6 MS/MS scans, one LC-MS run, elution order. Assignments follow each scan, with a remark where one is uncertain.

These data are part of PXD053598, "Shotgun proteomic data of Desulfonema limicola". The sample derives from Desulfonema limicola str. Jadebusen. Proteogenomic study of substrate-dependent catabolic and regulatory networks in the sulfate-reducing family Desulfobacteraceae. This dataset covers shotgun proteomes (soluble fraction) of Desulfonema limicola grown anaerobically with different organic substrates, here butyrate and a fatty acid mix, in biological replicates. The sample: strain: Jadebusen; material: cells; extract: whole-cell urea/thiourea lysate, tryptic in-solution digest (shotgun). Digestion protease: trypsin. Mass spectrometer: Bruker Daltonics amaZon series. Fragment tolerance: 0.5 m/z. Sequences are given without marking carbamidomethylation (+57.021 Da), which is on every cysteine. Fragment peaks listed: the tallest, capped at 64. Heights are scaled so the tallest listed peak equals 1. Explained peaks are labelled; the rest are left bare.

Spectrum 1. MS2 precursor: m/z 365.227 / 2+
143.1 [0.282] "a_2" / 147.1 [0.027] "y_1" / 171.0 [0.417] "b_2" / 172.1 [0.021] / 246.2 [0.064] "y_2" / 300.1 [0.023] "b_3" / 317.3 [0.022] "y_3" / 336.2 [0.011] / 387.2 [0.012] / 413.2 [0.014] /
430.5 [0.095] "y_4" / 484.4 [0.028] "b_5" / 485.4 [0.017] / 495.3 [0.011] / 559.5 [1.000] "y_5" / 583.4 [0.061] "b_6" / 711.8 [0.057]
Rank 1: AVEIAVK - 70%; or AVELAVK - 15%

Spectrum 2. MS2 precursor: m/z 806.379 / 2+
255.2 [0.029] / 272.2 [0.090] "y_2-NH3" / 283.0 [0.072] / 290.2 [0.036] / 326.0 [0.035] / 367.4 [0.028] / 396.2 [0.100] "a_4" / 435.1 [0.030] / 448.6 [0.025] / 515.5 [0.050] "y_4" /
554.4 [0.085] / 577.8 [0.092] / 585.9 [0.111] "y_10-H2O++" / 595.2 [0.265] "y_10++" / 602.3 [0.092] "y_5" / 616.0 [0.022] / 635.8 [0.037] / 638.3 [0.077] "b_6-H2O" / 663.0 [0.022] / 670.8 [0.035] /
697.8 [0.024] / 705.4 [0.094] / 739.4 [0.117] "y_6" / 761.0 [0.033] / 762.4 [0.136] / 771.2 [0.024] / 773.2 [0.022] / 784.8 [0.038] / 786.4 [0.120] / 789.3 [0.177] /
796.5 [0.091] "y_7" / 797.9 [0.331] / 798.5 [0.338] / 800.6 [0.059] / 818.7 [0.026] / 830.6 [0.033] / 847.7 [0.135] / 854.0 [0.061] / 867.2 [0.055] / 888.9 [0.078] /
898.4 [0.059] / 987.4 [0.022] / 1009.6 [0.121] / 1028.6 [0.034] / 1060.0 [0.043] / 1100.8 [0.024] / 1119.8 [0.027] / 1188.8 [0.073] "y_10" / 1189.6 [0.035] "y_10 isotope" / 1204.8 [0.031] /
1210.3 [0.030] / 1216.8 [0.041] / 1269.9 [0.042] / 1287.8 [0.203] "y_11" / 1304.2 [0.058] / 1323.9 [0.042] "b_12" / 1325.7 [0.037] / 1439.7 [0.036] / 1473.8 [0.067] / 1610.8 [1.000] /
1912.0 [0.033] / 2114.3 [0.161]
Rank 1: (pyro)-QNVVMTCGHSIINR - 90%

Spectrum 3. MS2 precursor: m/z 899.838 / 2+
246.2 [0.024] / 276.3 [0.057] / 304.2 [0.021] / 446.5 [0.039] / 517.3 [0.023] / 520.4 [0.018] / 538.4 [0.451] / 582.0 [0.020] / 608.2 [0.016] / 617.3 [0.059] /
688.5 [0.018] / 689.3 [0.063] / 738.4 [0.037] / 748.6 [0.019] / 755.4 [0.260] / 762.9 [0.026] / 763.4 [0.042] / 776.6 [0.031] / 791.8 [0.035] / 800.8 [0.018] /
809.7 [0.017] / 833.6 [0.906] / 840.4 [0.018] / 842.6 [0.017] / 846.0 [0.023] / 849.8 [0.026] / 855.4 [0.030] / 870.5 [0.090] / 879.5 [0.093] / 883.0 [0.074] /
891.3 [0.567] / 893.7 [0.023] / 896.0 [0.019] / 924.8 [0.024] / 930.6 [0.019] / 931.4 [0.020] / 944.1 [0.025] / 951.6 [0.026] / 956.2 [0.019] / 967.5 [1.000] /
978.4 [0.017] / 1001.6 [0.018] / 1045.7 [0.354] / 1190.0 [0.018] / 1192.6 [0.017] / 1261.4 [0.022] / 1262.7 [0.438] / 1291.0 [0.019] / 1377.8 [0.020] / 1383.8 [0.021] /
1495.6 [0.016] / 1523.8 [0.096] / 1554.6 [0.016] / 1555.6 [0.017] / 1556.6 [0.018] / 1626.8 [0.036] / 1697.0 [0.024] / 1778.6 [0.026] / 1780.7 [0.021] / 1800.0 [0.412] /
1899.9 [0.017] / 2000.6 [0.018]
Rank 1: unidentified

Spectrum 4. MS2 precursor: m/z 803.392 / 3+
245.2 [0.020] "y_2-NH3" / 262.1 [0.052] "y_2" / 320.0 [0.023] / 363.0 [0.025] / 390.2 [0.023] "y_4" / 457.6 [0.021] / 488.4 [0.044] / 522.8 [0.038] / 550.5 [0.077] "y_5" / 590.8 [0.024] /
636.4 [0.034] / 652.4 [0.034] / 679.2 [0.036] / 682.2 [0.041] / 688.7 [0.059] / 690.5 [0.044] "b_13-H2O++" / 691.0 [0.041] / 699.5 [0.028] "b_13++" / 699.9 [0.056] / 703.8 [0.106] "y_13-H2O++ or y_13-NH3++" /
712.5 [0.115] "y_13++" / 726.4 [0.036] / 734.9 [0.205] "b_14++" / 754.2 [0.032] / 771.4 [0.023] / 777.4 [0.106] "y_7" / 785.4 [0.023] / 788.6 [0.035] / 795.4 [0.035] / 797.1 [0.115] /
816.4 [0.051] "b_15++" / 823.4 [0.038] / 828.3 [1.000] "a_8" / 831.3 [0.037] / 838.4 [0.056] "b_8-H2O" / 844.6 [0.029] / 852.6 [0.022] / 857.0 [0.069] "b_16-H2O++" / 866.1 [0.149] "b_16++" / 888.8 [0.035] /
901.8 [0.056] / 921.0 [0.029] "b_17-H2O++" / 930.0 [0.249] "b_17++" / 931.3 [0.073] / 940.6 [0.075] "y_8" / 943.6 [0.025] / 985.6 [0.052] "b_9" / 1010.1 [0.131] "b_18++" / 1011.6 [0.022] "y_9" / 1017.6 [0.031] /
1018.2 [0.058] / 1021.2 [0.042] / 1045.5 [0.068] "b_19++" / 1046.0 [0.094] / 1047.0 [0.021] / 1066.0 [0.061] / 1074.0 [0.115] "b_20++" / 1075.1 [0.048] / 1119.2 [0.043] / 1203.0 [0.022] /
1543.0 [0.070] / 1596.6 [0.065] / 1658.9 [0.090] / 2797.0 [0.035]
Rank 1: VLRPSDGMEPDSIAYVQCAGSR - 90%

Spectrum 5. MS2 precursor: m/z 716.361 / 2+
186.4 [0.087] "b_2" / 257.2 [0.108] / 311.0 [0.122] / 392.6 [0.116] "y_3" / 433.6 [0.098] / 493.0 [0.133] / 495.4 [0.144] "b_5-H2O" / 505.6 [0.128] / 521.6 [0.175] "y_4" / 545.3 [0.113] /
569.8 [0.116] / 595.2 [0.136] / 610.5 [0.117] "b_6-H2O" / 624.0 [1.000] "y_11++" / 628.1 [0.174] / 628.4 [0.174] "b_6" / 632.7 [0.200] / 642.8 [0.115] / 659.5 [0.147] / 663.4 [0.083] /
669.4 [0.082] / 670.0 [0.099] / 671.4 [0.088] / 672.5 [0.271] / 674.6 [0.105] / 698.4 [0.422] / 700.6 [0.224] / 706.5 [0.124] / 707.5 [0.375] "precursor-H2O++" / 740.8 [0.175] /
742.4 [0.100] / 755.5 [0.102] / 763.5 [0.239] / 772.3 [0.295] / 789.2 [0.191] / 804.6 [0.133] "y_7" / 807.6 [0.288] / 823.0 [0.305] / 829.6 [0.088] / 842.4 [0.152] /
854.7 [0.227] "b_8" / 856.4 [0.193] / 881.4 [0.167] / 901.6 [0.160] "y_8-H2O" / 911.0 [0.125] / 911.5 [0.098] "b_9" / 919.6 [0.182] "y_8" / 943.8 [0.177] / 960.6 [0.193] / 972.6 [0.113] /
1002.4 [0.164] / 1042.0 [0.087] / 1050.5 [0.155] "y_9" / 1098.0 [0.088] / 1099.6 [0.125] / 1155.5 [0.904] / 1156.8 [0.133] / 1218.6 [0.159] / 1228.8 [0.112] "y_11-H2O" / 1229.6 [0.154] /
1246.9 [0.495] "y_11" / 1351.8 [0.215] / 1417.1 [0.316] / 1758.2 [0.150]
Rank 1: GKPVMDLLGEMNK - 75%

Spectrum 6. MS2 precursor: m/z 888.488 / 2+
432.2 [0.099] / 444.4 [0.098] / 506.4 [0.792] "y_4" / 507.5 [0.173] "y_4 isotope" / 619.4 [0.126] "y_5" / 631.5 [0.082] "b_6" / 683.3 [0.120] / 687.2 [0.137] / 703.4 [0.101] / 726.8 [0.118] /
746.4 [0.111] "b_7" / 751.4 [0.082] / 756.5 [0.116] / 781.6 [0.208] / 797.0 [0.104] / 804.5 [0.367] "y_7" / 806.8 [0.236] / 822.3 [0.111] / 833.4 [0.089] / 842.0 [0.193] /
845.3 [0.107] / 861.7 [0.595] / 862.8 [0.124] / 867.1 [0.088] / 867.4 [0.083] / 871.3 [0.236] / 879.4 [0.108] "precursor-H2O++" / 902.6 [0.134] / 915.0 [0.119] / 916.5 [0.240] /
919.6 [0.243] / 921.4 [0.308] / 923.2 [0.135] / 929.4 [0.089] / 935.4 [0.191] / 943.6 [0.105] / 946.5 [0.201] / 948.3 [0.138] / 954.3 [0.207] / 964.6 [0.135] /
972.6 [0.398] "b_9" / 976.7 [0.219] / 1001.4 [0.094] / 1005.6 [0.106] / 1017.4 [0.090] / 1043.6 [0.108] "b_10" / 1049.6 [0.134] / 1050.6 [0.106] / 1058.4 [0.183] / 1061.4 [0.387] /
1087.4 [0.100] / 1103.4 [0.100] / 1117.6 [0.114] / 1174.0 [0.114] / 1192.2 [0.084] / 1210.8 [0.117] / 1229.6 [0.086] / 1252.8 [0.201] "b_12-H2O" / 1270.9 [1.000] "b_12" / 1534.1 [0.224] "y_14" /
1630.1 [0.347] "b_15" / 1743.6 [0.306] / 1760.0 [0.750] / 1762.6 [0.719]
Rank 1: IEVSSDDILANIPYVK - 90%